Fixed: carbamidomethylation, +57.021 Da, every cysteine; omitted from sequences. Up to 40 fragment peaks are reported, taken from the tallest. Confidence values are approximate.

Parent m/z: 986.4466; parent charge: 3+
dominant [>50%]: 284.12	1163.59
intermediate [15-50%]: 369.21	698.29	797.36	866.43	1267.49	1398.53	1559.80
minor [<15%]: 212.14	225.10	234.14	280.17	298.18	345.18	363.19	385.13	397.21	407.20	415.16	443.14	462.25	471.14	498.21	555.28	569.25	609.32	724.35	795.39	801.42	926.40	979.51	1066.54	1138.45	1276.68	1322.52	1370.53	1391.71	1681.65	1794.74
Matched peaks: 225.10: b2 | 234.14: y2 | 280.17: internal LPS-H2O | 284.12: internal PAD | 298.18: internal LPS | 345.18: y3-H2O | 363.19: y3 | 369.21: internal PSLA | 385.13: b3 | 397.21: internal PADL | 415.16: internal MPAD | 462.25: y4 | 471.14: internal EN[Ammonia-loss]DE | 498.21: b4 | 555.28: internal PSLAAD | 569.25: b5 | 609.32: y5 | 698.29: b6 | 724.35: y6 | 795.39: y7 | 797.36: b7 | 866.43: y8 | 926.40: b8 | 979.51: y9 | 1066.54: y10 | 1138.45: b10 | 1163.59: y11 | 1267.49: b11 | 1276.68: y12 | 1370.53: a12 | 1391.71: y13 | 1398.53: b12 | 1559.80: y15 | 1681.65: b15 | 1794.74: b16
Potential peptides:
#1 SHCIAEVEN[Ammonia-loss]DEMPADLPSLAADFVESK, medium
Observed mass: 2956.318 Da

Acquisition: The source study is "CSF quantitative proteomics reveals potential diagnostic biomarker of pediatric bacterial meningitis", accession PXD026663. Derived from Homo sapiens. Conditions of this sample: material: cerebrospinal fluid. For digestion, trypsin was used. For these measurements the instrument was Q Exactive. Note that fragments of known charge are reported as if singly charged.